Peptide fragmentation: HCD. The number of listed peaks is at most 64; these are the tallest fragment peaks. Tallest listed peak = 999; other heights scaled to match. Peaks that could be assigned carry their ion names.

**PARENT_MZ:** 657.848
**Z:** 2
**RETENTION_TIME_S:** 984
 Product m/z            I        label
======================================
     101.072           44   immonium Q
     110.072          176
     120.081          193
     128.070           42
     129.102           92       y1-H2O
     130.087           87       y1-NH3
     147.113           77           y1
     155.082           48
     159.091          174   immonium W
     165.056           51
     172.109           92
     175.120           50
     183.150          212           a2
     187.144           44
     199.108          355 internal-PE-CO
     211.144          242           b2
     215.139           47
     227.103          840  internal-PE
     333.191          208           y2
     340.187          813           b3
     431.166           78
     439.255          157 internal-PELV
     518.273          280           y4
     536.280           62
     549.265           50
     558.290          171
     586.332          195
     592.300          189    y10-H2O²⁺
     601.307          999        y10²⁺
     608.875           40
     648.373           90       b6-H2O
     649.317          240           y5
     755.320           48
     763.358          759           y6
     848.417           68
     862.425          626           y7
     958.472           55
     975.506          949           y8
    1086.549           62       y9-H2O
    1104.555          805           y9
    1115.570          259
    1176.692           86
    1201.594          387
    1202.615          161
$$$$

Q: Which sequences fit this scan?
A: {"IPELVNMGQWK": "99%"}

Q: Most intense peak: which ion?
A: At m/z 601.307: y10²⁺, corresponding to the last 10 residues (PELVNMGQWK), charge 2+.

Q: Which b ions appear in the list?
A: b2 and b3.

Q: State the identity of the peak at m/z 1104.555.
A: Assignment for m/z 1104.555: y9, i.e. the last 9 residues (ELVNMGQWK), charge 1+.